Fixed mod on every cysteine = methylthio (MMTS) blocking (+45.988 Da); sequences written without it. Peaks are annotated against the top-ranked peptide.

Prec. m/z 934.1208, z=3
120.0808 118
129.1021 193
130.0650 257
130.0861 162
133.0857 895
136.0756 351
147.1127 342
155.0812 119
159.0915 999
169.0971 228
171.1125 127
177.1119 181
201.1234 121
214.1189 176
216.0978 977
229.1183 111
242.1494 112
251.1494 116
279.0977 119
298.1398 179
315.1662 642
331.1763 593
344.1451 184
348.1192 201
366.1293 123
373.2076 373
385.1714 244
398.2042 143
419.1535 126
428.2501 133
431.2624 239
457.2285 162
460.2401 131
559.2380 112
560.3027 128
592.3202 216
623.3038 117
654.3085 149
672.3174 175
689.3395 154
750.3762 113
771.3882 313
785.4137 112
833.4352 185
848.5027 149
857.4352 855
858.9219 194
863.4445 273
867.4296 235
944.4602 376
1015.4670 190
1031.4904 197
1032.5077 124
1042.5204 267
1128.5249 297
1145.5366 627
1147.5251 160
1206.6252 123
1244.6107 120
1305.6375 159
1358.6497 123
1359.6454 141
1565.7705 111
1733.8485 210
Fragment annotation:
mz,ion
216.0978,b2
857.4352,y8
315.1662,b3
1145.5366,y11
944.4602,y9
147.1127,y1
771.3882,b7
1128.5249,y11-NH3
385.1714,internal-SPAE
431.2624,y4
169.0971,internal-PA
1031.4904,y10
129.1021,y1-H2O
344.1451,internal-DEV
298.1398,b3-NH3
214.1189,internal-NV
672.3174,b6
130.0861,y1-NH3
457.2285,internal-VIDE
689.3395,y6
654.3085,b6-H2O
1359.6454,y13 13C
428.2501,b4
560.3027,y5
171.1125,internal-GL
1358.6497,y13
201.1234,internal-ID-CO
1244.6107,y12
242.1494,internal-IQ
229.1183,internal-ID
Candidate: SQVIDEVIQSDVENVNSSPAEENGLK 99%
Modifications: none; Elemental formula: C116H190N32O48; Intensity explained: 50%; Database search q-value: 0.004; Precursor neutral mass: 2799.341 Da; Order not shown by the fragments: S1-Q2, D5-E6, I8-E13, P19-A20, N23-L25

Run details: Sample origin: Marchantia polymorpha. The peptides come from proteins digested with trypsin. Mass spectrometer: Orbitrap Exploris 480. Fragmentation method: HCD.